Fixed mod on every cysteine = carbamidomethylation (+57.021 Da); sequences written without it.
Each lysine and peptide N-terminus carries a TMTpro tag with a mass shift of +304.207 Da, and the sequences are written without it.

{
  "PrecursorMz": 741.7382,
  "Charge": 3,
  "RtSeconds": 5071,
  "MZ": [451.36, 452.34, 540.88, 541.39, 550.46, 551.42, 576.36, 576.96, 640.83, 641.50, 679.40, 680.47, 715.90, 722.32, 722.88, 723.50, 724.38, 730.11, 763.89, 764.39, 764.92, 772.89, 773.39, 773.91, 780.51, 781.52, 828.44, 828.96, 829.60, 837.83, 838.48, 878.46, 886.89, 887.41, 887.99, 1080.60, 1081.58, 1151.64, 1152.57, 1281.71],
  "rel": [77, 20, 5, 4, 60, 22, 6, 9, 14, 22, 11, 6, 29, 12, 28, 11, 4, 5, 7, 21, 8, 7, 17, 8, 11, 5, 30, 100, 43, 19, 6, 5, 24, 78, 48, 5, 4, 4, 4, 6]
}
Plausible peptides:
  ELGEYALAEYTEVK | 0.99
Modifications: only the fixed ones; Calculated mass: 2222.1968 Da; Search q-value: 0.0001; From protein: Retinaldehyde dehydrogenase 3 (ALDH1A3, P47895); Organism: Homo sapiens; Precursor neutral mass: 2222.193 Da
Marked peaks: 451.36 = y1, 452.34 = y1 M+1, 540.88 = b7(2+), 550.46 = y2, 551.42 = y2 M+1, 640.83 = b9(2+), 679.40 = y3, 722.32 = b10(2+), 763.89 = b11-H2O(2+), 773.39 = b11(2+), 780.51 = y4, 781.52 = y4 M+1, 828.44 = b12-H2O(2+), 837.83 = b12(2+), 887.41 = b13(2+), 1080.60 = b7, 1081.58 = b7 M+1, 1151.64 = b8

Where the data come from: The sample is from Homo sapiens. Conditions of this sample: material: cultured cells; mixed conditions: mesothelioma patient-derived cell lines 7T, 8T, 13T and healthy primary control cells. Protein cleavage by trypsin. For these measurements the instrument was Orbitrap Fusion Lumos and fragmentation was done by CID. The fragment scans are low resolution (about ±0.5 m/z).